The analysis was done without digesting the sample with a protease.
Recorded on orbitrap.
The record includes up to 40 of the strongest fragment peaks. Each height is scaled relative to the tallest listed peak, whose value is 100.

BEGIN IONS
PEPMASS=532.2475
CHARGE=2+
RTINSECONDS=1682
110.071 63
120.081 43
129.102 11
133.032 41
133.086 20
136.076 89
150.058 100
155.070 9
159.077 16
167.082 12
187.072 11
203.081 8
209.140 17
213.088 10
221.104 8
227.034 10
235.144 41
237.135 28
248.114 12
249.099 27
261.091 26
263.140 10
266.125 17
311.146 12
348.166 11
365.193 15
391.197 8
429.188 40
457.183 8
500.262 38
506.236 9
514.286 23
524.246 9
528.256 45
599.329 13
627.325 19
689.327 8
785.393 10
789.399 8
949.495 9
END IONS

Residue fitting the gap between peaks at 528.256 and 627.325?
With a residue mass of 99.068, valine (V) matches the gap of 99.069.

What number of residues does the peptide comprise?
It has 9 residues.

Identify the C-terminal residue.
Methionine, M.

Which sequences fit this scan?
#1 VYQHVTGEM, probability 99%

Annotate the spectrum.
mz,ion
110.071,immonium H
136.076,immonium Y
150.058,y1
159.077,internal TG
187.072,internal GE
209.140,internal HV-CO
235.144,a2
237.135,internal HV
261.091,y2-H2O
263.140,b2
266.125,internal QH
365.193,internal QHV
391.197,b3
429.188,internal YQH
500.262,a4
528.256,b4
599.329,a5
627.325,b5
785.393,b7

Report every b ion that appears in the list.
b2, b3, b4, b5 and b7.

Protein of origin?
Cathepsin B (CTSB, P07858), residues 266 to 274.